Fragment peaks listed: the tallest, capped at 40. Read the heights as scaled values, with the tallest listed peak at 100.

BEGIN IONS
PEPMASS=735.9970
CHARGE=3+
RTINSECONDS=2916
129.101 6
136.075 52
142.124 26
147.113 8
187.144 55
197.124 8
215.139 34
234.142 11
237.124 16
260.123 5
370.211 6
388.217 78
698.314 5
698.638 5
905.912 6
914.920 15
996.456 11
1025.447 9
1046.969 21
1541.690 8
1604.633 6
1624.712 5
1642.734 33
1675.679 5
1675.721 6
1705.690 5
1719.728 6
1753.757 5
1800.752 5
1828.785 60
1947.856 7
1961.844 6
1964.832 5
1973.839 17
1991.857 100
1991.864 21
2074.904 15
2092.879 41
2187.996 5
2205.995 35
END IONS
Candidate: ITYGETGGNSPVQEFTVPGSK + a calcium ion in place of two protons (+37.947 Da) (site open) (40%) or another sequence or form (60%)
Observed mass: 2204.969 Da
Identified fragments: 147.113 [y(1) +K]; 234.142 [y(2) +S]; 388.217 [y(4) +PG]; 1541.690 [y(15)]; 1642.734 [y(16) +T]; 1828.785 [y(18) +GE]; 914.920 [y(18)^2+]; 1991.864 [y(19) +Y]; 996.456 [y(19)^2+]; 2092.879 [y(20) +T]; 1046.969 [y(20)^2+]; 215.139 [b(2) +IT]; 1719.728 [b(16)]; 129.101 [y(1)-18]; 370.211 [y(4)-18]; 1624.712 [y(16)-18]; 1753.757 [y(17)-18]; 905.912 [y(18)-18^2+]; 1973.839 [y(19)-18]; 2074.904 [y(20)-18]; 1800.752 [b(17)-18]; 187.144 [a(2)]; 2205.995 [parent]; 136.075 [imm Y]

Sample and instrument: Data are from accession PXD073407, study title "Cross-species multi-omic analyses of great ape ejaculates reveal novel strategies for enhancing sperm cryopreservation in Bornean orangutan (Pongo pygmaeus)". The study's record names Pan troglodytes and Pongo pygmaeus. Conditions of this sample: material: seminal plasma. Enzymatic digestion was performed using trypsin. Which instrument? Orbitrap Fusion.